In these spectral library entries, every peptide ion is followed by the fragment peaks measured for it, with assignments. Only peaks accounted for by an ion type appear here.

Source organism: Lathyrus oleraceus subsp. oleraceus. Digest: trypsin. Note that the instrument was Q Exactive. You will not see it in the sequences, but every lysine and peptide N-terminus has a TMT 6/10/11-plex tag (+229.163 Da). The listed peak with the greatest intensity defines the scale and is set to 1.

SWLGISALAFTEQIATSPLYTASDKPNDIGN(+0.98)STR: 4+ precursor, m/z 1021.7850
[
(120.081,0.488) <imm F>
(136.076,0.099) <imm Y>
(159.091,0.072) <imm W>
(175.119,0.232) <y1>
(230.171,0.861) <tag ion>
(231.104,0.173) <y4-NH3^2>
(298.176,0.084) <internal SPL>
(317.202,0.077) <b1>
(359.156,0.148) <internal TEQ>
(363.198,0.815) <y3>
(478.226,0.088) <y4>
(503.282,0.170) <b2>
(535.247,0.083) <y5>
(616.366,0.346) <b3>
(648.331,0.364) <y6>
(673.388,0.559) <b4>
(758.479,0.127) <a5>
(786.469,0.571) <b5>
(855.489,0.751) <b6-H2O>
(873.501,0.356) <b6>
(926.527,0.909) <b7-H2O>
(944.543,1.000) <b7>
(974.456,0.136) <y9>
(1057.615,0.523) <b8>
(1128.662,0.585) <b9>
(1275.730,0.077) <b10>
(1331.710,0.597) <y10>
(2267.145,0.096) <y19>
]
Probability: 98%

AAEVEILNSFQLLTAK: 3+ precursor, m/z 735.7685
[
(120.081,0.157) <imm F>
(184.072,0.029) <internal NS-H2O>
(199.180,0.019) <internal IL-CO>
(202.082,0.046) <internal NS>
(207.113,0.058) <internal SF-CO>
(214.155,0.018) <internal QL-CO>
(227.175,0.015) <internal IL>
(228.134,0.036) <internal LN>
(229.118,0.010) <internal EV>
(230.170,0.158) <tag ion>
(235.108,0.026) <internal SF>
(242.150,0.017) <internal QL>
(273.212,0.013) <a1>
(276.134,0.042) <internal FQ>
(297.156,0.032) <internal LNS-H2O>
(301.207,0.040) <b1>
(315.166,0.017) <internal LNS>
(331.140,0.016) <internal NSF-H2O>
(349.150,0.017) <internal NSF>
(372.244,0.045) <b2>
(376.275,0.258) <y1>
(447.313,0.232) <y2>
(473.293,0.033) <a3>
(501.287,0.218) <b3>
(530.349,0.010) <y3-H2O>
(548.360,0.335) <y3>
(572.361,0.026) <a4>
(600.355,0.210) <b4>
(643.433,0.016) <y4-H2O>
(661.444,0.218) <y4>
(701.403,0.072) <a5>
(729.398,1.000) <b5>
(756.518,0.013) <y5-H2O>
(774.528,0.102) <y5>
(814.484,0.050) <a6>
(824.470,0.018) <b6-H2O>
(842.482,0.579) <b6>
(885.563,0.018) <y6-NH3>
(902.586,0.026) <y6>
(955.566,0.187) <b7>
(1069.613,0.055) <b8>
(1138.630,0.116) <b9-H2O>
(1156.639,0.073) <b9>
]
Probability: 99%

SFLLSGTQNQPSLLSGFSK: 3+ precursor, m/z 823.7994
[
(145.061,0.019) <internal SG>
(159.076,0.023) <internal GT>
(167.082,0.163) <internal PS-H2O>
(173.128,0.030) <internal LS-CO>
(185.092,0.138) <internal PS>
(201.123,0.044) <internal LS>
(212.103,0.027) <internal TQ-H2O>
(228.098,0.087) <internal SGT-H2O>
(230.113,0.041) <internal TQ>
(230.170,0.450) <tag ion>
(243.109,0.118) <internal QN>
(246.108,0.018) <internal SGT>
(280.165,0.149) <internal PSL-H2O>
(289.207,0.033) <a1>
(298.176,0.132) <internal PSL>
(317.202,0.171) <b1>
(376.275,0.268) <y1>
(411.260,0.018) <internal PSLL>
(436.276,0.102) <a2>
(446.259,0.027) <b2-H2O>
(463.308,0.412) <y2>
(464.271,0.501) <b2>
(549.360,0.172) <a3>
(577.355,1.000) <b3>
(610.376,0.177) <y3>
(662.445,0.084) <a4>
(667.397,0.474) <y4>
(690.439,0.836) <b4>
(736.421,0.040) <y5-H2O>
(749.475,0.051) <a5>
(754.429,0.760) <y5>
(759.460,0.146) <b5-H2O>
(777.470,0.438) <b5>
(816.482,0.159) <b6-H2O>
(834.492,0.292) <b6>
(849.503,0.030) <y6-H2O>
(867.513,0.327) <y6>
(907.544,0.126) <a7>
(917.528,0.175) <b7-H2O>
(935.540,0.256) <b7>
(980.598,0.086) <y7>
(1035.606,0.040) <a8>
(1045.587,0.118) <b8-H2O>
(1049.620,0.018) <y8-H2O>
(1063.600,0.180) <b8>
(1067.631,0.071) <y8>
(1146.670,0.035) <y9-H2O>
(1159.621,0.078) <b9-H2O>
(1164.683,0.352) <y9>
(1177.642,0.176) <b9>
(1277.711,0.036) <a10>
(1288.679,0.064) <b10-NH3>
(1305.697,0.212) <b10>
]
Probability: 99%

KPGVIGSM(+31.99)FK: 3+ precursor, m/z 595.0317
[
(120.081,0.066) <imm F>
(230.170,1.000) <tag ion>
(294.217,0.079) <b1^2>
(342.744,0.021) <b2^2>
(359.250,0.021) <y1-NH3>
(376.276,0.189) <y1>
(505.839,0.027) <b6^2>
(523.343,0.090) <y2>
(549.358,0.034) <b7^2>
(559.431,0.082) <a1>
(587.429,0.172) <b1>
(630.872,0.021) <b8^2>
(741.502,0.243) <b3>
(773.409,0.047) <y4>
(812.575,0.513) <a4>
(830.427,0.303) <y5>
(840.570,0.259) <b4>
(925.659,0.240) <a5>
(943.511,0.120) <y6>
(953.656,0.151) <b5>
(1196.656,0.246) <y9>
(1783.072,0.254) <precursor>
]
Probability: 90%